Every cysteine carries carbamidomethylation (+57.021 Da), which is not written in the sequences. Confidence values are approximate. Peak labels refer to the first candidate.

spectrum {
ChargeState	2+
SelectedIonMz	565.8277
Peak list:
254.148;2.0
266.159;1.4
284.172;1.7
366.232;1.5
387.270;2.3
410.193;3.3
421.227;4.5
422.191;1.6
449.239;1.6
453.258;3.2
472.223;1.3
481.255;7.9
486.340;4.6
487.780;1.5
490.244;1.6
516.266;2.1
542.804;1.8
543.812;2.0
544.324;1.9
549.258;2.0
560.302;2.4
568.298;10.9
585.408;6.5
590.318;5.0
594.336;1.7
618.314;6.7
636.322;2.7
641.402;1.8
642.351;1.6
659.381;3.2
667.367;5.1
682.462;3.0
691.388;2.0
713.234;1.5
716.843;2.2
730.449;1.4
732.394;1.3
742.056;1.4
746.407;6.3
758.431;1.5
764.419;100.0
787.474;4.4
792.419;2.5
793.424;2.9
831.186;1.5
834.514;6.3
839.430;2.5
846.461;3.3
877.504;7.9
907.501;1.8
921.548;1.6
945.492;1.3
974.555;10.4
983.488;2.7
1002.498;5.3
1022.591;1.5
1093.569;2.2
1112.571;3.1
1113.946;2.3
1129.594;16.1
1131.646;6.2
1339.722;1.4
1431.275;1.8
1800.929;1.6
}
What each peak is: {"y2+ +HK": 284.172, "y3+ +H": 421.227, "y4+ +F": 568.298, "y5+ +V": 667.367, "y6+ +P": 764.419, "y7+ +I": 877.504, "y8+ +P": 974.555, "y8++": 487.780, "b3+ +GVP": 254.148, "y2-H2O+": 266.159, "int(FHH)": 422.191, "int(PVFH)": 481.255, "int(PVFHH)": 618.314, "int(PIPVFH)": 691.388}
Interpretation: GVPIPVFHHK
Probability correct: 99%
Precursor error: +1.1 ppm; Intensity explained: 53%; Cleavages seen: 7 of 9; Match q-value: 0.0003; Protein: Isoleucine--tRNA ligase, mitochondrial (Iars2, Q8BIJ6); Organism: Mus musculus; Measured neutral mass: 1129.641 Da; Cleavage: one end was not made by the enzyme

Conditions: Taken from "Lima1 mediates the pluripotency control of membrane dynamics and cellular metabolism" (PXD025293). The sample material stems from Mus musculus. Experimental condition: treatment: proximity-dependent biotinylation of Lima1 interactors; extract: anti-biotin antibody enrichment of biotinylated peptides. Proteolytic enzyme: trypsin. The experiment used timsTOF Pro as its mass spectrometer. The peak lists were processed by MaxQuant, which moves fragments of known charge to their 1+ m/z.